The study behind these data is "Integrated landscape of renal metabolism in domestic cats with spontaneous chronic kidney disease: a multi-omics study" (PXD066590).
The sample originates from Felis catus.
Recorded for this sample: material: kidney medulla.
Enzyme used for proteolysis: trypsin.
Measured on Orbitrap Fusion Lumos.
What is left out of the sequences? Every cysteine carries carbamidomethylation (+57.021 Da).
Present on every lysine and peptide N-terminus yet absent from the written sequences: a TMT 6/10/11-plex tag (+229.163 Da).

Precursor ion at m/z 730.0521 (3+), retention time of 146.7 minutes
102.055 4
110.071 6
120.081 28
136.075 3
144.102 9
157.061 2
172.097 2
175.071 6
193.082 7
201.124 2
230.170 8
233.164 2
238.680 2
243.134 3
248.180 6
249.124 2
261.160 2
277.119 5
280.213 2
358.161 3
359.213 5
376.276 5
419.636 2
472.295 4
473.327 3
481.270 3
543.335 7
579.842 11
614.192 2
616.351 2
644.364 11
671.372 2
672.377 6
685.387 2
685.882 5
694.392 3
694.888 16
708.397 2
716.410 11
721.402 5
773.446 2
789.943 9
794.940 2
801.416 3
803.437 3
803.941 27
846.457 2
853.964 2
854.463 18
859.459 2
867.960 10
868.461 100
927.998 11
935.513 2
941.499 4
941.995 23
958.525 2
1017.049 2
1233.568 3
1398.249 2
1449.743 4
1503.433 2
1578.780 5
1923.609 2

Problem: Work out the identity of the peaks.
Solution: y2 = 193.08, b1 = 359.21, b2 = 472.30, b3 = 543.34, b4 = 672.38, b5 = 801.42, b6 2+ = 579.84, b7 2+ = 644.36, b8 2+ = 694.89, b10 2+ = 803.94, b11 2+ = 868.46, b12 2+ = 942.00, y2-H2O = 175.07, b8-H2O 2+ = 685.88, b9-H2O 2+ = 721.40, b10-H2O 2+ = 794.94, b11-H2O 2+ = 859.46, int(LS) = 201.12, int(FL-CO) = 233.16, int(FE-CO) = 249.12, int(FL) = 261.16, int(FE) = 277.12, int(EEK) = 616.35, immonium E = 102.06, immonium F = 120.08, whole tag = 230.17

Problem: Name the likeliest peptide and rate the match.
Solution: ELAEEKETAFEFLSS [0.99]

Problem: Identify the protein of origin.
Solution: Malate dehydrogenase, cytoplasmic (MDH1, Q7YRU4), residues 319 to 333.

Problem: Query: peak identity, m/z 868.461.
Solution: The ion at m/z 868.461 is b11 2+, corresponding to the first 11 residues (ELAEEKETAFE), charge 2+.

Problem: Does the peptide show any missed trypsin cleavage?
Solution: Yes, 1; the enzyme did not cut after K6.

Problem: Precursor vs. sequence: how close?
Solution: With a calculated m/z of 730.0524, the error comes to -0.4 ppm.